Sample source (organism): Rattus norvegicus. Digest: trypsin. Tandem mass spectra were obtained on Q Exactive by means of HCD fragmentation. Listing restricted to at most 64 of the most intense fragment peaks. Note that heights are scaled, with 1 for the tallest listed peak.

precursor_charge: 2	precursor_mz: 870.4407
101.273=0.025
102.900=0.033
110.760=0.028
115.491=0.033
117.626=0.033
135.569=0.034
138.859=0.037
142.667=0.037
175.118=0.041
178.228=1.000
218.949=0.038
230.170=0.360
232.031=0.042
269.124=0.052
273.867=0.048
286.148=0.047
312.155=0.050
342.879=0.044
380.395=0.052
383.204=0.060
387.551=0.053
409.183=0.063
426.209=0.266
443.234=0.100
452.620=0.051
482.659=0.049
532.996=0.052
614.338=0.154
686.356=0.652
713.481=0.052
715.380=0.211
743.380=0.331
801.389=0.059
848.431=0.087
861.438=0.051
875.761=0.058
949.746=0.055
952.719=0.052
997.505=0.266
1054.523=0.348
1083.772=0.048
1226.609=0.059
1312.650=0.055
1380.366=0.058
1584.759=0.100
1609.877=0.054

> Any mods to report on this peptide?
Yes, this peptide has a TMT 6/10/11-plex tag on the N-terminus.

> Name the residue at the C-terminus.
Arginine, R.

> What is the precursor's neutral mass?
1738.867 Da, where the mass equals 2 times (m/z − 1.00728).

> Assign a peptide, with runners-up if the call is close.
(+229.16)-GPTEEPVDATAPGNR (prob. 0.99)

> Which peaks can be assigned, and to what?
175.118 → y1
230.170 → tag ion
269.124 → int. PGN
312.155 → int. PVD
426.209 → y4-NH3
443.234 → y4
614.338 → b4
686.356 → y7
715.380 → a5
743.380 → b5
801.389 → y8
861.438 → prec-H2O 2+
997.505 → y10
1054.523 → b8
1226.609 → b10

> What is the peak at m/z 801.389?
m/z 801.389, ion y8, the last 8 residues (DATAPGNR), charge 1+.

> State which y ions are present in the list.
y1, y4, y7, y8 and y10.

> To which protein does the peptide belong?
Succinate dehydrogenase assembly factor 1, mitochondrial (Sdhaf1, B0K036), residues 80 to 94.

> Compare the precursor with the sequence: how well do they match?
The deviation from the calculated m/z of 870.4417 is -1.2 ppm.